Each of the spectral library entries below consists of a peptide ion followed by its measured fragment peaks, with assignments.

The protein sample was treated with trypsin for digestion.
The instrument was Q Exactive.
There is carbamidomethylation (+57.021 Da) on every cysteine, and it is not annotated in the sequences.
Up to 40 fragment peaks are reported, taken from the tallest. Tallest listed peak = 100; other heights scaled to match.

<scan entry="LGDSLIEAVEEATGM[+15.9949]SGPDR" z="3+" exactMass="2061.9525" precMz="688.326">
<mz>169.107 177.113 199.180 201.123 215.131 228.157 243.133 259.091 285.229 286.139 314.171 373.172 387.199 444.220 458.260 463.239 486.256 511.325 523.340 531.253 547.299 614.290 671.310 678.287 685.340 728.384 735.309 772.359 799.421 836.356 843.396 847.452 898.494 907.395 972.438 1027.532 1036.437 1101.480 1147.467 1165.472</mz>
<rel_int>20.5 27.3 17.6 29.1 20.1 19.9 20.0 21.0 18.0 18.3 16.3 28.3 23.1 50.3 19.8 20.9 30.6 25.4 66.7 100.0 28.3 20.4 76.3 26.2 23.7 18.0 89.8 66.5 25.5 73.6 36.5 22.6 17.1 38.9 24.6 17.8 32.5 28.7 22.7 23.7</rel_int>
<label>"" "" "" "internal SL" "" "" "internal IE" "internal EE" "" "b3+" "internal IEA" "b4+" "y3+" "y4+" "a5+" "" "b5+" "" "" "y5+" "" "y6-CH4SO+" "y7-CH4SO+" "y6+" "" "b7+" "y7+" "y8-CH4SO+" "b8+" "y8+" "y9-CH4SO+" "" "b9+" "y9+" "y10-CH4SO+" "b10+" "y10+" "y11-CH4SO+" "y11-H2O+" "y11+"</label>
</scan>
Estimated probability: 0.99

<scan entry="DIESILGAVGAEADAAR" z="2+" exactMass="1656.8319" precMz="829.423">
<mz>120.081 129.102 173.126 175.119 183.150 199.072 199.181 201.123 211.144 227.176 229.119 242.150 243.134 284.181 312.155 317.193 322.176 358.161 411.224 427.182 445.193 486.291 503.259 540.267 632.301 659.325 703.336 760.358 810.461 811.451 859.425 898.523 930.464 987.485 1003.481 1100.570 1107.595 1151.570 1213.655 1300.689</mz>
<rel_int>16.7 6.9 6.8 18.9 15.5 5.5 5.8 35.9 7.5 5.9 31.4 5.5 7.2 5.7 9.2 18.1 11.8 14.8 5.6 42.5 14.5 6.8 8.9 16.8 6.4 6.6 13.8 65.4 19.5 9.7 37.4 6.4 20.3 100.0 5.5 75.5 49.2 7.6 8.1 9.2</rel_int>
<label>"" "" "" "y1+" "" "" "internal IL-CO" "a2+" "" "internal IL" "b2+" "internal LGA" "internal IE" "" "" "y3+" "" "b3+" "" "b4-H2O+" "b4+" "" "y5+" "b5-H2O+" "y6+" "" "y7+" "y8+" "" "" "y9+" "" "y10+" "y11+" "" "y12+" "" "" "y13+" "y14+"</label>
</scan>
Estimated probability: 0.99

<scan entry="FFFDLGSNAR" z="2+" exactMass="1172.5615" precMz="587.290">
<mz>84.045 86.097 87.047 114.092 120.081 129.100 130.084 131.070 133.087 136.076 143.118 158.089 159.091 165.067 167.155 171.113 175.119 177.113 185.165 195.187 201.131 203.103 210.149 215.136 225.118 227.178 228.143 246.155 267.149 293.211 295.144 297.161 309.153 337.212 504.253 569.299 617.336 629.362 732.360 879.432</mz>
<rel_int>14.2 79.5 12.9 39.6 100.0 43.9 13.4 8.3 18.9 12.0 12.7 8.4 9.2 8.8 24.3 13.4 32.5 17.4 12.1 10.9 17.8 9.5 37.8 10.2 11.5 19.5 17.6 10.8 41.9 17.2 11.4 9.3 8.5 17.6 18.3 10.6 27.5 15.5 16.9 23.4</rel_int>
<label>"" "L/I immonium" "" "" "F immonium" "" "" "" "" "" "internal LG-CO" "y1-NH3+" "" "" "" "internal LG" "y1+" "" "" "" "" "" "" "" "" "" "" "y2+" "a2+" "" "b2+" "" "" "" "y5+" "" "y6+" "" "y7+" "y8+"</label>
</scan>
Estimated probability: 0.99